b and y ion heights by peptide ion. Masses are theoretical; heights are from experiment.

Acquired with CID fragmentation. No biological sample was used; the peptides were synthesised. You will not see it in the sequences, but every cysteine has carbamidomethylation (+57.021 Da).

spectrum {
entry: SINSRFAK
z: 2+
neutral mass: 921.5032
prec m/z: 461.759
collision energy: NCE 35
(147.11 8%) (y1)
(201.12 17%) (b2)
(218.15 4%) (y2)
(315.17 3%) (b3)
(353.19 7%) (b6^2+)
(361.70 49%) (y6^2+)
(365.22 8%) (y3)
(388.71 2%) (b7^2+)
(402.20 3%) (b4)
(418.24 10%) (y7^2+)
(521.32 5%) (y4)
(558.30 9%) (b5)
(608.35 18%) (y5)
(705.37 26%) (b6)
(722.39 100%) (y6)
(776.40 44%) (b7)
}

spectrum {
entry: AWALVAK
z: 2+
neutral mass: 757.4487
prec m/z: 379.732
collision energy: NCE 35
(218.15 3%) (y2)
(258.12 54%) (b2)
(317.22 4%) (y3)
(329.16 7%) (b3)
(344.21 4%) (y6^2+)
(430.30 9%) (y4)
(442.24 3%) (b4)
(501.34 100%) (y5)
(541.31 2%) (b5)
(612.35 1%) (b6)
(687.42 2%) (y6)
}

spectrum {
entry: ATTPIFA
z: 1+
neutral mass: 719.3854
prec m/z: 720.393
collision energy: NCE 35
(237.12 6%) (y2)
(350.21 5%) (y3)
(371.19 1%) (b4)
(447.26 100%) (y4)
(484.28 18%) (b5)
(548.31 16%) (y5)
(631.34 51%) (b6)
}

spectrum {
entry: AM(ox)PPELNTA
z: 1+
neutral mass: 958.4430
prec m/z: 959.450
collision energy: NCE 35
(542.23 1%) (b5)
(655.31 5%) (b6)
(741.38 100%) (y7)
(769.35 4%) (b7)
(870.40 8%) (b8)
}